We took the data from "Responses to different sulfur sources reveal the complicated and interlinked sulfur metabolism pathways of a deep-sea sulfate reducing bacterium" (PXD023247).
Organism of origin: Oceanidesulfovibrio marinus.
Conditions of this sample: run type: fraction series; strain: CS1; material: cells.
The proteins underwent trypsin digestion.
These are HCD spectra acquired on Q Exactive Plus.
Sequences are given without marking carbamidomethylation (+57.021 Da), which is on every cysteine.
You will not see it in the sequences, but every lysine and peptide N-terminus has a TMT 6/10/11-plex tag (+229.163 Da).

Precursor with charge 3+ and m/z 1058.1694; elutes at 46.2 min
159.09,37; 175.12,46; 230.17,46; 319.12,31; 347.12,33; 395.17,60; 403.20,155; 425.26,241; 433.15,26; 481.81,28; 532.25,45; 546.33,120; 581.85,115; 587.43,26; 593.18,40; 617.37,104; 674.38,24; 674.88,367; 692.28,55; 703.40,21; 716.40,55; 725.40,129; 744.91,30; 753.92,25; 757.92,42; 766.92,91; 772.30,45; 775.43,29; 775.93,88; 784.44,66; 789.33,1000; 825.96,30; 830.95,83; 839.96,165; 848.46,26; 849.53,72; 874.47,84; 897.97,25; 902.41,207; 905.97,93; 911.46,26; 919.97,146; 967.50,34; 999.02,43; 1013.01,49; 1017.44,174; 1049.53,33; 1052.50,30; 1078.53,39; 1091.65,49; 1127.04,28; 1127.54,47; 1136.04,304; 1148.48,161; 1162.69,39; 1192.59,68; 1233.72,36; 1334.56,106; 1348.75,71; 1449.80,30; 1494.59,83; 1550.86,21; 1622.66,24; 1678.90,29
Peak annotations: 175.12 (y1) | 403.20 (y4) | 532.25 (y5) | 692.28 (y6) | 789.33 (y7) | 395.17 (y7 2+) | 902.41 (y8) | 1017.44 (y9) | 1148.48 (y10) | 1334.56 (y11) | 1494.59 (y12) | 1622.66 (y13) | 587.43 (b1) | 849.53 (b3) | 425.26 (b3 2+) | 481.81 (b4 2+) | 1091.65 (b5) | 546.33 (b5 2+) | 1162.69 (b6) | 581.85 (b6 2+) | 1233.72 (b7) | 617.37 (b7 2+) | 1348.75 (b8) | 674.88 (b8 2+) | 1449.80 (b9) | 725.40 (b9 2+) | 1550.86 (b10) | 775.93 (b10 2+) | 1678.90 (b11) | 839.96 (b11 2+) | 919.97 (b12 2+) | 1013.01 (b13 2+) | 1078.53 (b14 2+) | 1136.04 (b15 2+) | 1192.59 (b16 2+) | 772.30 (y7-NH3) | 716.40 (b9-H2O 2+) | 766.92 (b10-H2O 2+) | 830.95 (b11-H2O 2+) | 911.46 (b12-NH3 2+) | 1127.04 (b15-H2O 2+) | 1127.54 (b15-NH3 2+) | 1052.50 (prec-NH3 3+) | 319.12 (internal CW-CO) | 347.12 (internal CW) | 433.15 (internal WMD) | 593.18 (internal CWMD) | 159.09 (imm(W)) | 230.17 (whole tag)
Peptide call: KFDIEAADTTQCWMDIPCEGGNR
How sure: 99%
PTMs: only the fixed ones; Elemental formula: C129[13C]8H212N34[15N]2O44S3; Monoisotopic mass: 3171.4829 Da; Precursor mass error: +1.1 ppm; Protein: Adenylyl-sulfate reductase subunit beta (aprB, A0A6P1ZM66); Protein positions: 145-167; Taxon: Oceanidesulfovibrio marinus; Stretches of unproven order: F2-D3, G20-N22